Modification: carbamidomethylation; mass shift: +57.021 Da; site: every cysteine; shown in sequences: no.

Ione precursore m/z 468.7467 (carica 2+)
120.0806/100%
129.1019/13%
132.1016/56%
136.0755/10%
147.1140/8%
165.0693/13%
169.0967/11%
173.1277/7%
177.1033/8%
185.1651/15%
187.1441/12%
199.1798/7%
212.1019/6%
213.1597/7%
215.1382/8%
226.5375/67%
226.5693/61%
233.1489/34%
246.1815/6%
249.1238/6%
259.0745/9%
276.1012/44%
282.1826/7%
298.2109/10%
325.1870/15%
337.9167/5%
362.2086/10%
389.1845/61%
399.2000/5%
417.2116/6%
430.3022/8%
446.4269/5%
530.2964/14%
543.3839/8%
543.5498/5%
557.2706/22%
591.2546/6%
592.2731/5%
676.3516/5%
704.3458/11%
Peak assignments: F immonium 120.0806 | b3 389.1845 | y1 132.1016 | b2 276.1012 | y2 233.1489 | b5 557.2706 | b3-CH4SO 325.1870 | y5-H2O 530.2964 | PA internal 169.0967 | b6 704.3458 | y3-H2O 362.2086 | b2-NH3 259.0745 | y2-H2O 215.1382 | LPA internal 282.1826 | b2-CH4SO 212.1019 | FT internal 249.1238 | PAFT internal 417.2116 | a6 676.3516
Putative peptide: M(+15.99)QLPAFTL
Confidence: 99%
Mods: oxidation on M1
Theoretical neutral mass: 935.4786 Da
Bonds covered: 5 of 7
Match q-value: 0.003
Protein: ABC-type dipeptide/oligopeptide/nickel transport system, permease component (Ferpe_1838, H9UEE6)
Neutral mass: 935.479 Da
Specificity: one end was not made by the enzyme
Order not shown by the fragments: M1-Q2, P4-A5

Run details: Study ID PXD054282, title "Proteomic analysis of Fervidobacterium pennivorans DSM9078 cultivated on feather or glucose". Sample organism: Fervidobacterium pennivorans DSM 9078. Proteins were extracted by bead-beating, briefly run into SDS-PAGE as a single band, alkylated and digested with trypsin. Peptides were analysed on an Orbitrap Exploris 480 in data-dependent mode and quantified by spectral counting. The protease used was trypsin. MS/MS acquired on Orbitrap Exploris 480.